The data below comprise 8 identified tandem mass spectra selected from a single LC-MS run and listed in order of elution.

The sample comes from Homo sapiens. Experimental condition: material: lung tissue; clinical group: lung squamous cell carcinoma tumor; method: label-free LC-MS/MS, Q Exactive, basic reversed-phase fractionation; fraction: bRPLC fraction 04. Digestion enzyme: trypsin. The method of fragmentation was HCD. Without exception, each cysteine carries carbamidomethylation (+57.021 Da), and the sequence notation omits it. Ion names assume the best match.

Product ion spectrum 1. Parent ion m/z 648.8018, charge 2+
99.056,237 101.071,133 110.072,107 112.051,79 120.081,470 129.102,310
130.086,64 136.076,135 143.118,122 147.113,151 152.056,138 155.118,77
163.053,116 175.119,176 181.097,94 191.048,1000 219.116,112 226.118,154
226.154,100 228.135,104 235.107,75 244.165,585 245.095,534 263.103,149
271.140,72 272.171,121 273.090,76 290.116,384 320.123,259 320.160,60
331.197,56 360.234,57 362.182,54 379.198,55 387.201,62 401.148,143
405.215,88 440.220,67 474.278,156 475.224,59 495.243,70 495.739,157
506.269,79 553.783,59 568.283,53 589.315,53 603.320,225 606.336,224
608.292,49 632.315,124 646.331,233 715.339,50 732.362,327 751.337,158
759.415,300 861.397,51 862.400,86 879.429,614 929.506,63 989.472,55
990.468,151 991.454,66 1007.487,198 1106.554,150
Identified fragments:
101.071 → immonium Q
120.081 → immonium F
129.102 → y1-H2O+
130.086 → y1-NH3+
147.113 → y1+
163.053 → a1+
191.048 → b1+
226.118 → b2-CH4SO+
228.135 → internal VQ
290.116 → b2+
360.234 → y3+
401.148 → b3-NH3+
440.220 → y7++
474.278 → y4+
495.243 → y8-H2O++
495.739 → y8-NH3++
553.783 → y9++
603.320 → y5+
715.339 → y6-NH3+
732.362 → y6+
862.400 → y7-NH3+
879.429 → y7+
989.472 → y8-H2O+
990.468 → y8-NH3+
1007.487 → y8+
1106.554 → y9+
Candidate: (carb)-M(ox)VQFEENGRK
Assignment confidence: 0.99
Bonds covered: 8 of 9

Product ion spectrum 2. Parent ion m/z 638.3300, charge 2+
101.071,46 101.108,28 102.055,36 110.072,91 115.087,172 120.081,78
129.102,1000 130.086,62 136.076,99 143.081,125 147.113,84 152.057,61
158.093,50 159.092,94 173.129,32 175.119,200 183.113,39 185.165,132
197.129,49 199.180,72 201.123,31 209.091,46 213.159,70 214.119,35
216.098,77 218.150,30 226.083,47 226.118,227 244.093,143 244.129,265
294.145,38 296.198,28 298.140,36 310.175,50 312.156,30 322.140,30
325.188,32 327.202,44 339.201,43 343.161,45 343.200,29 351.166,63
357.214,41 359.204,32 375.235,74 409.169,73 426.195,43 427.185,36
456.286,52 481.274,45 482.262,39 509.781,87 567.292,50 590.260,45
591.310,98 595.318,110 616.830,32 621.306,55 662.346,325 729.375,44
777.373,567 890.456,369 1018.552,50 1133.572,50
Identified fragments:
101.108 → immonium K
102.055 → immonium E
115.087 → a1+
143.081 → b1+
158.093 → y1-NH3+
175.119 → y1+
357.214 → internal DKL
375.235 → y3+
481.274 → b4-H2O+
482.262 → b4-NH3+
509.781 → y9++
567.292 → y10++
591.310 → y5+
662.346 → y6+
777.373 → y7+
890.456 → y8+
1018.552 → y9+
1133.572 → y10+
Candidate: (carb)-VDKLDASESLR
Assignment confidence: 0.99
Bonds covered: 8 of 10

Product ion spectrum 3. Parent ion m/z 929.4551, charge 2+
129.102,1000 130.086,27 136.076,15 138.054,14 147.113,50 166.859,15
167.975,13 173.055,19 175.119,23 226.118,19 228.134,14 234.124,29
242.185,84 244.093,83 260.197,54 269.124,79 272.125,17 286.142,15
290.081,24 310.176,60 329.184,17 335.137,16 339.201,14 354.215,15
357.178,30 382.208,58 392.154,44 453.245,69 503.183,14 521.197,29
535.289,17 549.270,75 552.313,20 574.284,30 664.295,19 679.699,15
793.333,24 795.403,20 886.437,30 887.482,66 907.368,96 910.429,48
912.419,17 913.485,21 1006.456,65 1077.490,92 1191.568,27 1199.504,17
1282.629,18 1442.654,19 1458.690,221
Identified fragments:
129.102 → y1-H2O+
130.086 → y1-NH3+
147.113 → y1+
242.185 → y2-H2O+
260.197 → y2+
269.124 → internal PGN
272.125 → b2+
382.208 → b3-H2O+
453.245 → internal PGNLA
549.270 → y4+
552.313 → internal PGNLAV
664.295 → y5+
793.333 → y6+
907.368 → y7+
1006.456 → y8+
1077.490 → y9+
1458.690 → y13+
Candidate: (carb)-DLKPGNLAVNEDCELK
Assignment confidence: 0.99
Bonds covered: 10 of 15

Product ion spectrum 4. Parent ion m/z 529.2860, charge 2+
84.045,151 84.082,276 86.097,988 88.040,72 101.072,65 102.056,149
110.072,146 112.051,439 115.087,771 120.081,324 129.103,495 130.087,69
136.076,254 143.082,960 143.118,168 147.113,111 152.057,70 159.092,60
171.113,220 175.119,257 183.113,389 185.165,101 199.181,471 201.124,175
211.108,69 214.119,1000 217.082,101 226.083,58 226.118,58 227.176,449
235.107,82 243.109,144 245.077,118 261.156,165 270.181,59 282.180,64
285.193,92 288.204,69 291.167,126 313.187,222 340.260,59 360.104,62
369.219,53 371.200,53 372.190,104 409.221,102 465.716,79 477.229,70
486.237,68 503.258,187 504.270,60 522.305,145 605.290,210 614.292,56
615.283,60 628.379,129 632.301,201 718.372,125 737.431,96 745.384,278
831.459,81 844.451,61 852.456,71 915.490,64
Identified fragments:
84.045 → immonium E-H2O
84.082 → immonium K-NH3
86.097 → immonium L/I
101.072 → immonium Q
102.056 → immonium E
115.087 → a1+
129.103 → y1-H2O+
130.087 → y1-NH3+
143.082 → b1+
143.118 → internal AV-CO
147.113 → y1+
171.113 → internal AV
214.119 → b2+
243.109 → internal NQ
261.156 → y2+
285.193 → a3+
313.187 → b3+
372.190 → y3-NH3+
503.258 → y4+
614.292 → y5-H2O+
632.301 → y5+
745.384 → y6+
844.451 → y7+
915.490 → y8+
Candidate: (carb)-VAVLENQNK
Assignment confidence: 0.99
Bonds covered: 7 of 8

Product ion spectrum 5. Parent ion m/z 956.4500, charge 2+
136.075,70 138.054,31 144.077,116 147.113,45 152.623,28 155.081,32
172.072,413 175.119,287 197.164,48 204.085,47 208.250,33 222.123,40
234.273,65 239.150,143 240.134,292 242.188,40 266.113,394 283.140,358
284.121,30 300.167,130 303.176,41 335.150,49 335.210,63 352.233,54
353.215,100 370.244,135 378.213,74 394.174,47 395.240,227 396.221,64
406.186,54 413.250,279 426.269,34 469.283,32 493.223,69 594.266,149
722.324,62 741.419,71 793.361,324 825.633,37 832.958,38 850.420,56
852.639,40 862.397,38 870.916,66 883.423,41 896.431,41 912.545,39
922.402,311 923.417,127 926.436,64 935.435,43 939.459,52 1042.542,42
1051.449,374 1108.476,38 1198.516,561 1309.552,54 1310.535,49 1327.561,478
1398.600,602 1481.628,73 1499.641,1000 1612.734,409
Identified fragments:
144.077 → a1+
172.072 → b1+
175.119 → y1+
242.188 → internal KL
283.140 → b2-NH3+
300.167 → b2+
335.150 → y2+
395.240 → b3-H2O+
396.221 → b3-NH3+
406.186 → y3+
413.250 → b3+
493.223 → y4+
594.266 → y5+
722.324 → y6+
793.361 → y7+
862.397 → y15-NH3++
870.916 → y15++
922.402 → y8+
1051.449 → y9+
1198.516 → y10+
1309.552 → y11-H2O+
1310.535 → y11-NH3+
1327.561 → y11+
1398.600 → y12+
1481.628 → y13-H2O+
1499.641 → y13+
1612.734 → y14+
Candidate: (carb)-QKLTAEFEEAQTSACR
Assignment confidence: 0.99
Bonds covered: 15 of 15

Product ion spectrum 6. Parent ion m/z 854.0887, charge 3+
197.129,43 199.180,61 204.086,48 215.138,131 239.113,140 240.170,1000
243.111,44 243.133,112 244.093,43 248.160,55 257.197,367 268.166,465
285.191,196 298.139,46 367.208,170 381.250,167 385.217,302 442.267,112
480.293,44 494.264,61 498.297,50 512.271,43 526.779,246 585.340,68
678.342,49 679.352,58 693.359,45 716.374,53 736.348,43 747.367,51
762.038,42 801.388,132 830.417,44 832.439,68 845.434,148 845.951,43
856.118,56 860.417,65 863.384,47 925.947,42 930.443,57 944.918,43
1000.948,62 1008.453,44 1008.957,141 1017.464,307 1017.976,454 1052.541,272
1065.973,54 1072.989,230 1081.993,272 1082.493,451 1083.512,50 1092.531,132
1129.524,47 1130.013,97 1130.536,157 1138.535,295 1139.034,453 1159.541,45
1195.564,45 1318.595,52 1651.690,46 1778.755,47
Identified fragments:
248.160 → y2+
257.197 → a2+
268.166 → b2-NH3+
285.191 → b2+
367.208 → y3-H2O+
381.250 → b3-NH3+
385.217 → y3+
480.293 → y4-H2O+
498.297 → y4+
585.340 → y5+
716.374 → y6+
830.417 → y7+
1008.453 → y18-H2O++
1008.957 → y18-NH3++
1017.464 → y18++
1072.989 → y19-H2O++
1081.993 → y19++
1082.493 → y19++ isotope
1129.524 → y10-NH3+
1130.013 → y20-NH3++
1138.535 → y20++
1139.034 → y20++ isotope
Candidate: (carb)-KLLEGEESRLESGMQNMSIHTK
Assignment confidence: 0.90
Bonds covered: 9 of 21

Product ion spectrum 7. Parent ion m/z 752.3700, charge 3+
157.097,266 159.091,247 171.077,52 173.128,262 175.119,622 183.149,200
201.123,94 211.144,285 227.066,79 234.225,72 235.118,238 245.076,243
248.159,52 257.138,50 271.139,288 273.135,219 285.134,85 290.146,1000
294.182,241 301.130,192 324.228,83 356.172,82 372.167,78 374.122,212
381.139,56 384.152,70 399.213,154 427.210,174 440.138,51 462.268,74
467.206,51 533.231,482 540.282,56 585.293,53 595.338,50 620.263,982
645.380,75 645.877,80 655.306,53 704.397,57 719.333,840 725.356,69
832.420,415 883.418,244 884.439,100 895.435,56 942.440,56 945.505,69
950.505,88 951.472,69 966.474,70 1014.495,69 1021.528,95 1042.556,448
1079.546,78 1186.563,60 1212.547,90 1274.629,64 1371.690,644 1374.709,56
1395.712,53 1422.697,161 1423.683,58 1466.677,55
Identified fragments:
157.097 → b2+
159.091 → immonium W
175.119 → y1+
183.149 → internal PL-CO
211.144 → internal PL
235.118 → internal HP
257.138 → internal FH-CO
271.139 → b3+
273.135 → internal NW-CO
285.134 → internal FH
290.146 → y2+
301.130 → internal NW
324.228 → internal PLI
356.172 → internal AFH
372.167 → internal NWA
427.210 → internal AAFH
467.206 → internal HPTM
533.231 → y5+
540.282 → internal PTMPL
620.263 → y6+
655.306 → b12++
719.333 → y7+
832.420 → y8+
883.418 → b8+
945.505 → y9+
1042.556 → y10+
1212.547 → b11+
1274.629 → y12+
1371.690 → y13+
1422.697 → b13+
Candidate: GVNWAAFHPTMPLIVSGADDR picked at isotope +1
Assignment confidence: 0.90
Bonds covered: 12 of 20

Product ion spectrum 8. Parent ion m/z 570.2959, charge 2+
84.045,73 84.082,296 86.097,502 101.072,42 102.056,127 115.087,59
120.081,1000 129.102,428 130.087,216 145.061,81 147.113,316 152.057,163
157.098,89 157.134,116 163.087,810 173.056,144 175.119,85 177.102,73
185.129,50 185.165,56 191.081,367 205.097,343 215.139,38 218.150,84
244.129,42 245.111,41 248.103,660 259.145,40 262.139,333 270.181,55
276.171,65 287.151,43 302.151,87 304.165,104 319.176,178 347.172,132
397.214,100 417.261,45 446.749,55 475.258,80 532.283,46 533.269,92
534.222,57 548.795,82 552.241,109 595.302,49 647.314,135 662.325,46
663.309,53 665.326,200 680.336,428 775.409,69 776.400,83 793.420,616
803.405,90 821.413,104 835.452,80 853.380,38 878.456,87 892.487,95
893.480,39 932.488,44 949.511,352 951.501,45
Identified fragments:
84.082 → immonium K-NH3
86.097 → immonium L/I
120.081 → immonium F
129.102 → y1-H2O+
130.087 → y1-NH3+
147.113 → y1+
157.098 → internal GV
163.087 → a1+
191.081 → b1+
244.129 → y2-H2O+
245.111 → y2-NH3+
248.103 → b2+
262.139 → y2+
270.181 → internal GVL
319.176 → a3+
347.172 → b3+
397.214 → y6++
417.261 → internal LFR
446.749 → y7++
475.258 → y8++
533.269 → y4+
662.325 → y5-H2O+
663.309 → y5-NH3+
680.336 → y5+
775.409 → y6-H2O+
776.400 → y6-NH3+
793.420 → y6+
878.456 → b7+
892.487 → y7+
932.488 → y8-NH3+
949.511 → y8+
Candidate: (carb)-FGVLFRDDK
Assignment confidence: 0.99
Bonds covered: 7 of 8